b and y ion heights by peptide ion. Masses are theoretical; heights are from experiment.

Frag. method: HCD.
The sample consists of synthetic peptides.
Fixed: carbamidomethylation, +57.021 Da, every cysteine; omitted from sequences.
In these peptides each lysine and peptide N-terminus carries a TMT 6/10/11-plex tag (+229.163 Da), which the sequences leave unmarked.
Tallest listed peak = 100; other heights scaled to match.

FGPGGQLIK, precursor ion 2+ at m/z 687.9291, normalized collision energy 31
	376.276 -- 93 y1
	377.239 -- 86 b1
	434.260 -- 65 b2
	471.303 -- 6 y7++
	489.360 -- 36 y2
	499.813 -- 23 y8++
	531.313 -- 3 b3
	588.334 -- 10 b4
	602.444 -- 25 y3
	645.356 -- 12 b5
	730.502 -- 9 y4
	773.414 -- 32 b6
	787.524 -- 14 y5
	844.545 -- 10 y6
	886.498 -- 44 b7
	941.598 -- 61 y7
	998.620 -- 100 y8
	999.582 -- 69 b8

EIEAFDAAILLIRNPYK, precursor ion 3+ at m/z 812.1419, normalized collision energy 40
	318.700 -- 5 y3++
	359.213 -- 80 b1
	376.276 -- 100 y1
	453.772 -- 3 y5++
	472.297 -- 28 b2
	510.314 -- 5 y6++
	539.339 -- 11 y2
	566.856 -- 3 y7++
	601.339 -- 52 b3
	623.398 -- 5 y8++
	636.392 -- 67 y3
	672.377 -- 48 b4
	715.458 -- 5 y10++
	750.435 -- 36 y4
	750.977 -- 50 y11++
	808.490 -- 8 y12++
	819.445 -- 14 b5
	842.995 -- 11 b13++
	882.024 -- 9 y13++
	900.017 -- 5 b14++
	906.536 -- 12 y5
	917.543 -- 16 y14++
	934.472 -- 66 b6
	982.064 -- 12 y15++
	1005.509 -- 31 b7
	1019.620 -- 9 y6
	1038.606 -- 11 y16++
	1076.546 -- 72 b8
	1132.704 -- 14 y7
	1189.630 -- 22 b9
	1245.788 -- 17 y8
	1302.714 -- 11 b10
	1358.872 -- 8 y9
	1429.909 -- 6 y10
	1500.946 -- 8 y11
	1615.973 -- 8 y12

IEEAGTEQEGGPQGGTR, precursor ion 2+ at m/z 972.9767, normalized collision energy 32
	175.119 -- 28 y1
	276.167 -- 3 y2
	333.188 -- 9 y3
	343.254 -- 83 b1
	390.210 -- 21 y4
	472.297 -- 80 b2
	518.268 -- 2 y5
	601.339 -- 88 b3
	615.321 -- 18 y6
	672.377 -- 60 b4
	729.364 -- 100 y8
	830.446 -- 26 b6
	858.406 -- 18 y9
	959.488 -- 42 b7
	986.465 -- 40 y10
	1087.547 -- 28 b8
	1115.508 -- 17 y11
	1216.589 -- 63 b9
	1273.577 -- 65 y13
	1330.632 -- 33 b11
	1344.614 -- 55 y14
	1473.656 -- 38 y15
	1555.744 -- 10 b13
	1602.699 -- 58 y16
	1612.765 -- 4 b14
	1770.834 -- 11 b16